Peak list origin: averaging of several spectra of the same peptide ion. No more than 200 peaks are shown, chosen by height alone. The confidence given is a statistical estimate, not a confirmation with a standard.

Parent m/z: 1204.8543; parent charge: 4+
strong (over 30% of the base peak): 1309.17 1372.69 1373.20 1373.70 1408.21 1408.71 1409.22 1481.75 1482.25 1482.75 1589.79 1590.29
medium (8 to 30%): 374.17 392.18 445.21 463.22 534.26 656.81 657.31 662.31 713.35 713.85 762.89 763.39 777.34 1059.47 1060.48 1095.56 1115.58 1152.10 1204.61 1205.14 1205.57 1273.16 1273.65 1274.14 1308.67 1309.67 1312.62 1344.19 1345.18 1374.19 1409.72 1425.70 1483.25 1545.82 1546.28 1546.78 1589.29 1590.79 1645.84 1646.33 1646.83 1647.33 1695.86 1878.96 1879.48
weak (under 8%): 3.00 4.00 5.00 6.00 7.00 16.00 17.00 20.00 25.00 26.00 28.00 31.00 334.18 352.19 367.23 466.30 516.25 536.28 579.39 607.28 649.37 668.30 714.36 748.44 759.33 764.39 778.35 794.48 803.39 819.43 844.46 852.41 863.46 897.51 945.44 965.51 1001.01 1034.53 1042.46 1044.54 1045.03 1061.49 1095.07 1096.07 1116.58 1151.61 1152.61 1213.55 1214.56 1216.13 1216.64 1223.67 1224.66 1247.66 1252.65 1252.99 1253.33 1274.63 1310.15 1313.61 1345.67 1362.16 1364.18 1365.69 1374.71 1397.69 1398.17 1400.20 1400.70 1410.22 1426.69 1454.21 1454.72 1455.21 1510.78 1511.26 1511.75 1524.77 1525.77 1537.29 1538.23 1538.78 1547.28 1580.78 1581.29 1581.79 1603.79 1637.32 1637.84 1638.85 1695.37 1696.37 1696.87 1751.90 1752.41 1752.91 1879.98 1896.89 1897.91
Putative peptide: EYVAAQDPANPGVLVLSQ[+0.9840]FAGAAN[+0.9840]ELTSALIVNPYDRDEVAAALDR [toss-up, 50%]; alternatively EYVAAQDPAN[+0.9840]PGVLVLSQ[+0.9840]FAGAANELTSALIVNPYDRDEVAAALDR [long shot, 35%]
Same sequence; the site is what is uncertain.
From protein: Trehalose-6-phosphate synthase (otsA, P31677)
Annotation (first sequence): b10 at 1059.47; b13 at 1312.62; b7 at 777.34; b10 iso1 at 1060.48; b5 at 534.26; b6 at 662.31; y21++ iso1 at 1152.10; b14 at 1425.70; y20++ iso1 at 1095.56; b4-H2O at 445.21; b4 at 463.22; b3-H2O at 374.17; b3 at 392.18; y10 at 1115.58; y20++ at 1095.07; b13 iso1 at 1313.61; y21++ at 1151.61; b12 at 1213.55; y29-NH3++ at 1538.23; y22++ iso1 at 1216.64; b15 at 1524.77; y22++ at 1216.13; b5-H2O at 516.25; y18++ at 1001.01; y8 at 844.46; y19++ iso1 at 1045.03; int(PGVLV) at 466.30; int(PGVL) at 367.23; y21++ iso2 at 1152.61; b14 iso1 at 1426.69; b9 at 945.44; y19++ at 1044.54; y20++ iso2 at 1096.07; y15++ at 852.41; int(PGVLVL) at 579.39; y10 iso1 at 1116.58; y27-NH3++ iso1 at 1400.70; b10 iso2 at 1061.49; y27-NH3++ at 1400.20; b7 iso1 at 778.35; int(PANPGV) at 536.28; y17++ at 965.51; b12 iso1 at 1214.56; b7-H2O at 759.33; b15 iso1 at 1525.77; int(YVA) at 334.18; y26-H2O++ at 1364.18

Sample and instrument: Organism(s): Escherichia coli. Fragmentation = HCD.